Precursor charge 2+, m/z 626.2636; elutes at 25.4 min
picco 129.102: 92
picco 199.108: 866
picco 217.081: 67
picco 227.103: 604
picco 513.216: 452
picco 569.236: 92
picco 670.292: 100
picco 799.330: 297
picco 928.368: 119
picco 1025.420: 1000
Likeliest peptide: PEPEETC[Carbamidomethyl]FDK
Probability correct: 0.99
Other possibilities: none in contention
Modifications: carbamidomethylation on C7
Precursor error: +0.1 ppm
Matched intensity: 98%
Cleavages seen: 5 of 9
Assignments: {"569.236": "y4", "670.292": "y5", "799.330": "y6", "928.368": "y7", "1025.420": "y8", "513.216": "y8(2+)", "227.103": "b2", "129.102": "y1-H2O", "199.108": "a2"}

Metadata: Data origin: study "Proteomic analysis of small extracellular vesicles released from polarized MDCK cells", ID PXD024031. Species of origin: Canis lupus familiaris. The sample: strain: MDCK; material: small extracellular vesicles (100,000 g pellet) from conditioned medium; medium: culture medium without fetal bovine serum. Proteolysis: trypsin. The instrument in this experiment was Q Exactive.